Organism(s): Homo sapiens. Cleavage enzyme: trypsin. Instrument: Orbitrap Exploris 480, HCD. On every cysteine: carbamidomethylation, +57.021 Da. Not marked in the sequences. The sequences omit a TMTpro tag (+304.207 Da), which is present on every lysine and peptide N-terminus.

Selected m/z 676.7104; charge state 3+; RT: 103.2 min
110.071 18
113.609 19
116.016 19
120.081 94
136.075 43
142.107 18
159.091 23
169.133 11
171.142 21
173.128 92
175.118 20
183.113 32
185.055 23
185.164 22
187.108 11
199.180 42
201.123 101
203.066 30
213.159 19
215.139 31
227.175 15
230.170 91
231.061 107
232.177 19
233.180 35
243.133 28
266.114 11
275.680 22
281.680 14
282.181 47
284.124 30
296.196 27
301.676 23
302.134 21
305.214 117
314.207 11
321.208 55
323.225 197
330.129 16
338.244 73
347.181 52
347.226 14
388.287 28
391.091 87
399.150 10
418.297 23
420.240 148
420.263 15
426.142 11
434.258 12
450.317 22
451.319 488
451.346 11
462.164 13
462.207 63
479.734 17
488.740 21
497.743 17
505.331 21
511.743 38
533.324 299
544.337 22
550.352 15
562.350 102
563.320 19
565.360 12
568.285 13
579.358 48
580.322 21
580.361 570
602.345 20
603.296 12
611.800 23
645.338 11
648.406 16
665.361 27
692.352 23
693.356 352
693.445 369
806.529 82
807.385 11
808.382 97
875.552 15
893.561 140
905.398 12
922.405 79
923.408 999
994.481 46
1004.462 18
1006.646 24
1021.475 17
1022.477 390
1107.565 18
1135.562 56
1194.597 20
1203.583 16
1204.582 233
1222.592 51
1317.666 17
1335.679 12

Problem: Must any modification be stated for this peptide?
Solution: Yes, it bears deamidation on N4.

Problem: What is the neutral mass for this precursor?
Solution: 2027.109 Da. Working: subtract the proton mass 1.00728 from the m/z, then multiply by 3.

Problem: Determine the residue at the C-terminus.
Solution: K, lysine.

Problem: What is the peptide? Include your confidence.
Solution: {"DICN(+0.98)DVLSLLEK": "99%"}

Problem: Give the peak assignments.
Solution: 173.128 is internal LS-CO; 183.113 is internal LS-H2O; 185.164 is internal VL-CO; 199.180 is internal LL-CO; 201.123 is internal LS; 203.066 is internal N(+0.98)D-CO; 213.159 is internal VL; 215.139 is internal LE-CO; 227.175 is internal LL; 231.061 is internal N(+0.98)D; 243.133 is internal LE; 281.680 is y2-H2O(2+); 296.196 is internal LSL-H2O; 305.214 is cleaved tag; 314.207 is internal LSL; 330.129 is internal N(+0.98)DV; 347.226 is y3(2+); 391.091 is internal CN(+0.98)D; 420.240 is b1; 451.319 is y1; 505.331 is a2; 533.324 is b2; 562.350 is y2-H2O; 580.361 is y2; 665.361 is a3; 693.356 is b3; 693.445 is y3; 806.529 is y4; 808.382 is b4; 875.552 is y5-H2O; 893.561 is y5; 905.398 is b5-H2O; 923.408 is b5; 994.481 is a6; 1004.462 is b6-H2O; 1006.646 is y6; 1022.477 is b6; 1107.565 is a7; 1135.562 is b7; 1194.597 is a8; 1204.582 is b8-H2O; 1222.592 is b8; 1317.666 is b9-H2O; 1335.679 is b9

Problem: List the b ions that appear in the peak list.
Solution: b1, b2, b3, b4, b5, b6, b7, b8 and b9.

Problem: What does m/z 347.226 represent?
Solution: The peak at m/z 347.226 comes from y3(2+), that is, the last 3 residues (LEK), charge 2+.

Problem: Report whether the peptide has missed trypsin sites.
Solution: Zero.